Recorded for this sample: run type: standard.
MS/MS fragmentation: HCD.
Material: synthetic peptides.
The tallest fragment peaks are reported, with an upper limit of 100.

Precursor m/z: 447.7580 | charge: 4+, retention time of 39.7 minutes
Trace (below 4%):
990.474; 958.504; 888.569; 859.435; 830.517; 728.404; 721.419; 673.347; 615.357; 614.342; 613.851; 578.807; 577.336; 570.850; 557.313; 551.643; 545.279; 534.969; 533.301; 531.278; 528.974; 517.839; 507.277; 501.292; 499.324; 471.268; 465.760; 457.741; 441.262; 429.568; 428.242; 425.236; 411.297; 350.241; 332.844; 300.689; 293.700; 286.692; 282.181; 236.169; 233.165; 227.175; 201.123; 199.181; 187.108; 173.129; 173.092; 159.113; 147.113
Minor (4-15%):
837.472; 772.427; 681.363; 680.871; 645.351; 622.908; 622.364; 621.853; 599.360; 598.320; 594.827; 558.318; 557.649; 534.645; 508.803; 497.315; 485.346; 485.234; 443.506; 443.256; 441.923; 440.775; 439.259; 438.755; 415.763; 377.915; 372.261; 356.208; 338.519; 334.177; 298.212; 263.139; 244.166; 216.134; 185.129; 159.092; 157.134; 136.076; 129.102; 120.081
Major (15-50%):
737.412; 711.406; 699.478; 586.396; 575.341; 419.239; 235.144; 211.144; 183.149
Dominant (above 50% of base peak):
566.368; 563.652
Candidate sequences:
1) VSKLATGDWMLTLKPK (prob. 0.99)
Chemical formula: C82H138N20O22S
Bonds covered: 14 of 15
Measured neutral mass: 1787.003 Da
Order not shown by the fragments: G7-D8
Interpreted peaks:
563.652  y15+++
586.396  y5
737.412  y13++
699.478  y6
129.102  y1-H2O
443.506  parent-NH3++++
594.827  y10++
443.256  parent-H2O++++
244.166  y2
508.803  y8++
485.346  y4
645.351  y11++
680.871  y12++
534.645  y14+++
415.763  y7++
372.261  y3
159.092  imm. W
772.427  b8
830.517  y7
350.241  y6++
147.113  y1
293.700  y5++
958.504  b9
187.108  b2
545.279  b10++
159.113  a2
300.689  b6++
728.404  y13-H2O++
557.313  y9-H2O++
499.324  b5